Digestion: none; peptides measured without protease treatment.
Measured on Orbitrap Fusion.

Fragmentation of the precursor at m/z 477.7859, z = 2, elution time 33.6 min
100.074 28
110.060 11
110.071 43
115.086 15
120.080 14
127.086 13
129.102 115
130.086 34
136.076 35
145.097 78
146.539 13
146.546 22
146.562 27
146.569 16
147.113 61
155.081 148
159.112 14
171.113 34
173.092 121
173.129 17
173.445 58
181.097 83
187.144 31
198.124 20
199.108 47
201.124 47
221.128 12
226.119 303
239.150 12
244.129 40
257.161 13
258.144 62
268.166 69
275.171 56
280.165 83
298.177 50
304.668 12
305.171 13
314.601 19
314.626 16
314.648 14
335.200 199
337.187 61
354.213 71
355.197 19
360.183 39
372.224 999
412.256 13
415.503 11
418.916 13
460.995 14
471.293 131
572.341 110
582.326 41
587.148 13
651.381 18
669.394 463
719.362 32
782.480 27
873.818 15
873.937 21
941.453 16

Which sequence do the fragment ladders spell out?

The neutral mass of the precursor (m/z 477.7859, 2+) is 953.557 Da.

Here is the y series, read from the C-terminus and starting from water plus a proton (19.018):
y1 147.113: +128.095 = K
y2 275.171: +128.058 = Q
y3 372.224: +97.053 = P
y4 471.293: +99.069 = V
y5 572.341: +101.048 = T
y6 669.394: +97.053 = P
y7 782.480: +113.086 = L/I
Last y -> MH+ (whole peptide): 172.08 = a gap that could be A + T

That gives [gap 172.08]LPTVPQK; these steps do not settle the rest. Mass does not tell L from I, so L stands for either.

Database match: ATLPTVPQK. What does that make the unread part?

172.08 Da is AT, whose residues add up to 172.085.
Peptide mass: 953.555 Da (calculated).

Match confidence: 0.99
Fragment assignments: y1 (147.11), y2 (275.17), y3 (372.22), y4 (471.29), y5 (572.34), y6 (669.39), y6^2 (335.20), y7 (782.48), b2 (173.09), y1-H2O (129.10), y1-NH3 (130.09), y2-H2O (257.16), y2-NH3 (258.14), y3-H2O (354.21), y3-NH3 (355.20), y6-H2O (651.38), b2-H2O (155.08), b3-H2O (268.17), a2 (145.10), internal PT-CO (171.11), internal TV-CO (173.13), internal PT-H2O (181.10), internal PQ-CO (198.12), internal PT (199.11), internal TV (201.12), internal PQ (226.12), internal PTV-H2O (280.17), internal PTV (298.18)